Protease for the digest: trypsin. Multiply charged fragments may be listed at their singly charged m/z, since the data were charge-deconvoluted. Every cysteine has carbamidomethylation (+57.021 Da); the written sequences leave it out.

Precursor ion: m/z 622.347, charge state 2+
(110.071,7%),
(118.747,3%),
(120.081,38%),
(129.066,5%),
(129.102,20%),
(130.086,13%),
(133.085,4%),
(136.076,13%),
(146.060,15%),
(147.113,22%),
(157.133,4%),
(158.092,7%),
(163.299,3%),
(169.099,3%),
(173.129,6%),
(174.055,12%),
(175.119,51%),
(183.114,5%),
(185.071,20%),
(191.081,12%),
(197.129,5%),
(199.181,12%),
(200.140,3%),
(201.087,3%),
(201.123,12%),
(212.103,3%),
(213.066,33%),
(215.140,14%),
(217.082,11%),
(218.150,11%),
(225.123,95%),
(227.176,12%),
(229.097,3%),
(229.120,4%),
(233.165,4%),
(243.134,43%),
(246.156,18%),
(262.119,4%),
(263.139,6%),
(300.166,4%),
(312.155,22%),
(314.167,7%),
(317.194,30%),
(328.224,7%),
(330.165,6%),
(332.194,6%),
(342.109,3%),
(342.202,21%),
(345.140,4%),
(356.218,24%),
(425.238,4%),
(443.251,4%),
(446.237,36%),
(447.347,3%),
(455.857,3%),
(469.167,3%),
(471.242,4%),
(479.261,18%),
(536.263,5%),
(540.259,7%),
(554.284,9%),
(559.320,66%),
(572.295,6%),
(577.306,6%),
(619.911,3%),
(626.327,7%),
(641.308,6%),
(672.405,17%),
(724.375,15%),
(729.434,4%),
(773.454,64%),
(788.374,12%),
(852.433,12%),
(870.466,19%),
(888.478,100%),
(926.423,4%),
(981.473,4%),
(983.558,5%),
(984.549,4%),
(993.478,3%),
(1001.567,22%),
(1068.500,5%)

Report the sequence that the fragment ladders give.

Precursor record: m/z 622.347 | charge 2+ | neutral mass 1242.679 Da.

Take water plus a proton (19.018) as the start and read the y series from the C-terminus:
y1 175.119: +156.101 = R
y2 246.156: +71.037 = A
y3 317.194: +71.038 = A
y4 446.237: +129.043 = E
y5 559.320: +113.083 = L/I
y6 672.405: +113.085 = L/I
y7 773.454: +101.049 = T
y8 888.478: +115.024 = D
y9 1001.567: +113.089 = L/I
From the final y ion to the full peptide (MH+): 242.12 = a gap, perhaps E + L/I, or K + N, or N + Q

Stepping through the b ions from the N-terminus, beginning from a proton (1.007):
b2 243.134: +242.127 = a gap, perhaps E + L/I, or K + N
b3 356.218: +113.084 = L/I
b4 471.242: +115.024 = D
b5 572.295: +101.053 = T

These singly charged ions give only part of the sequence: <242.127>LDTLLEAAR. Mass does not tell L from I, so L stands for either.

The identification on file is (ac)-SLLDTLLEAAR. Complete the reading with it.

- (ac)-SL: calculated 242.127, observed 242.127
Calculated mass 1242.682 Da; observed 1242.679 Da.

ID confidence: 99%
Identified fragments:
- y8, 888.478
- b2-H2O, 225.123
- y5, 559.320
- y7, 773.454
- y1, 175.119
- b2, 243.134
- y4, 446.237
- y3, 317.194
- b3, 356.218
- y9, 1001.567
- internal LDT-H2O, 312.155
- internal LLD, 342.202
- y8-H2O, 870.466
- y2, 246.156
- y6, 672.405
- a2, 215.140
- internal LD-CO, 201.123
- internal LL, 227.176
- internal LL-CO, 199.181
- internal DT, 217.082
- b5-H2O, 554.284
- y1-NH3, 158.092
- a3, 328.224
- internal LDT, 330.165
- b5, 572.295
- y9-H2O, 983.558
- b4, 471.242
- a4, 443.251
- y3-NH3, 300.166
- internal LD, 229.120
- internal EA, 201.087